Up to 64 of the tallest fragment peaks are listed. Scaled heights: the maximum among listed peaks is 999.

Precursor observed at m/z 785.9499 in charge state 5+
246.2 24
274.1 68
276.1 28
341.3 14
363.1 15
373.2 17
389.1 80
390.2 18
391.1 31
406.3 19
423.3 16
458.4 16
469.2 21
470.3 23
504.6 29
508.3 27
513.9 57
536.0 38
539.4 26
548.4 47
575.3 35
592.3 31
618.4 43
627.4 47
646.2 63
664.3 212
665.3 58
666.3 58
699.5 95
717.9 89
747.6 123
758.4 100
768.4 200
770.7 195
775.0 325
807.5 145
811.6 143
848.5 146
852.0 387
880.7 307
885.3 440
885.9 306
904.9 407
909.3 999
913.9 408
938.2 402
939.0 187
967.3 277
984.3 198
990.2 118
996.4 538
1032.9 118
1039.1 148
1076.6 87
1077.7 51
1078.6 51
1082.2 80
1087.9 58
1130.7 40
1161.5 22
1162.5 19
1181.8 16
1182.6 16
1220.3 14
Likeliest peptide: SWDFGAFQSSSATDSSMEEIFQHLM(ox)AYHQEASKR picked at isotope +1
Est. probability: 85%
Competing matches: none of these [15%]
Modifications: oxidation on M25
Chemical formula: C170H246N46O58S2
Calculated monoisotopic mass: 3923.7156 Da
Matched intensity: 46%
Taxon: Homo sapiens
Measured neutral mass: 3924.713 Da (M+1 peak)
Order taken from the database: S1-W2, G5-A6, D14-R34
Marked peaks: 246.2 [a2+] | 274.1 [b2+] | 389.1 [b3+] | 508.3 [a4+] | 575.3 [b5-H2O+] | 646.2 [b6-H2O+] | 664.3 [b6+] | 665.3 [b6+ M+1] | 811.6 [b7+] | 852.0 [y21+++] | 885.9 [y22+++] | 909.3 [y23+++] | 938.2 [y15++ or y24+++] | 967.3 [y25+++] | 996.4 [y26+++] | 1039.1 [y27+++] | 1087.9 [y28+++] | 1130.7 [y30+++]

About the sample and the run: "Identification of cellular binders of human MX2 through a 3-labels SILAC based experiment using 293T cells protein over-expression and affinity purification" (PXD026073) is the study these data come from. Origin (species): Homo sapiens. Recorded for this sample: strain: 293T; material: cell lysate; extract: streptavidin affinity purification. The enzyme used for digestion was trypsin. Instrument | LTQ Orbitrap Velos. The fragment scans are low resolution (about ±0.5 m/z).